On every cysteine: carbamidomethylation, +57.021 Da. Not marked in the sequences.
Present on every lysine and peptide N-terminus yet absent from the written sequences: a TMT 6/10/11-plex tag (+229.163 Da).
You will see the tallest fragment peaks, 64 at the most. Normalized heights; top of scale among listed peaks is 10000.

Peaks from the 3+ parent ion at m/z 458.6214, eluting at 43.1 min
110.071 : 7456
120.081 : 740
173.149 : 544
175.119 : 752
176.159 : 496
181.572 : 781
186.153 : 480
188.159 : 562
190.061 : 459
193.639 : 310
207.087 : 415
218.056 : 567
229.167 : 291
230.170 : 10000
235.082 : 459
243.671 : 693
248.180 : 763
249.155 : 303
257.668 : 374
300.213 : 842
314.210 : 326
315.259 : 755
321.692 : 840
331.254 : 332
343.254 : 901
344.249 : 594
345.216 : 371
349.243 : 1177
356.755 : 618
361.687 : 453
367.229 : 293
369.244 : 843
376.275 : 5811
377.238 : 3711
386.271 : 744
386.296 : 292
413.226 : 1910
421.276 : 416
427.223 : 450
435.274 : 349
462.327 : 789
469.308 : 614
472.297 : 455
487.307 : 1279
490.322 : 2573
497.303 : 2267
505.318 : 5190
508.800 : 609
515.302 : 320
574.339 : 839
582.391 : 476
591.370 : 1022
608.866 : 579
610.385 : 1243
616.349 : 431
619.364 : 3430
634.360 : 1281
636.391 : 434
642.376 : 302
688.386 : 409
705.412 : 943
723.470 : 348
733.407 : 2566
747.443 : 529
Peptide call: RQLLEEK (50%) / RQLIEEK (50%)
Mass alone cannot separate the I and L versions.
Neutral mass: 1372.842 Da
Assignments, assuming the first: b1++ (193.639); whole tag (230.170); b2-NH3++ (249.155); b2++ (257.668); b3++ (314.210); y1 (376.275); b1 (386.271); b5++ (435.274); y2-H2O (487.307); b2-NH3 (497.303); y2 (505.318); b3-NH3 (610.385); y3-H2O (616.349); y3 (634.360); b4-NH3 (723.470); y4 (747.443)

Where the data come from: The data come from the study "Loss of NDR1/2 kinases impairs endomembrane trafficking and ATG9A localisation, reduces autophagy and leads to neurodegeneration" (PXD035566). The origin of the sample is Mus musculus. Sample conditions: strain: C57BL/6J background; material: hippocampus; time: postnatal day 20; extract: total proteome (phospho-enrichment flow-through), high-pH reversed-phase fraction; tmt mix: 5 control and 5 Ndr1/2 double knockout hippocampi; fraction: high-pH fraction 4. The digest was prepared with trypsin. Instrument: Orbitrap Eclipse; fragmentation: HCD.